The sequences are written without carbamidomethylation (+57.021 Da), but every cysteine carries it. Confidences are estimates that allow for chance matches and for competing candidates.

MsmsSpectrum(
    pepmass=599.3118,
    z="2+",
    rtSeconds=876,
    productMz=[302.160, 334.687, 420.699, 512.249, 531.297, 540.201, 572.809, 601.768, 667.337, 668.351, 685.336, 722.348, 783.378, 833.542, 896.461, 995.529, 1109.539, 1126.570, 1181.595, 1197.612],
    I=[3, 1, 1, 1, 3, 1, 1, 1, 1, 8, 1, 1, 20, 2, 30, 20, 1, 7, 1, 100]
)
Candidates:
* AMVLDHDLQR (confidence 0.99)
Modified residues: none; Formula: C50H84N16O16S; Precursor mass error: +9.9 ppm; Matched intensity: 92%; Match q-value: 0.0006; Measured neutral mass: 1196.609 Da
Ion assignments:
- 512.25: b9++
- 531.30: y4
- 668.35: y5
- 783.38: y6
- 896.46: y7
- 995.53: y8
- 1109.54: y9-NH3
- 1126.57: y9
- 1197.61: p

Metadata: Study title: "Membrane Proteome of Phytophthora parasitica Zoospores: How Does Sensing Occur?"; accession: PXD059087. In terms of species, the sample is from Phytophthora nicotianae. Sample conditions: material: zoospore flagella membrane fraction; time: zoospore stage; medium: V8 liquid medium, then 2% water agar for 7 days, zoospores released in water; extract: membrane-enriched (Mem-PER), SDS-PAGE gel band in-gel tryptic digest. For digestion, trypsin was used. The mass spectrometer was timsTOF Pro.